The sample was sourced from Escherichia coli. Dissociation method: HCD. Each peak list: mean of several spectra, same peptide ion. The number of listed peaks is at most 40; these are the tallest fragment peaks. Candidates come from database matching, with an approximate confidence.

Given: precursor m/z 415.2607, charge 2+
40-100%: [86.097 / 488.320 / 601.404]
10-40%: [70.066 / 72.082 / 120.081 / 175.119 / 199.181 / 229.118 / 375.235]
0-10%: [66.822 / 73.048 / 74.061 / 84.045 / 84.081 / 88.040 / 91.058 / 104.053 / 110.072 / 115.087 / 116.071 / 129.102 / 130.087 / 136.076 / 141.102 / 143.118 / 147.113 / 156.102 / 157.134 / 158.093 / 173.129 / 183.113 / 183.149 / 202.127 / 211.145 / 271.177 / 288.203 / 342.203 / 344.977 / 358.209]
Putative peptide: DILISLR
Confidence in the match: confident
Mods: none
Matched intensity: 64%
Peak assignments: [(86.097, "imm. L/I"), (88.040, "a1"), (158.093, "y1-17"), (175.119, "y1"), (229.118, "b2"), (271.177, "y2-17"), (288.203, "y2"), (342.203, "b3"), (358.209, "y3-17"), (375.235, "y3"), (488.320, "y4"), (601.404, "y5")]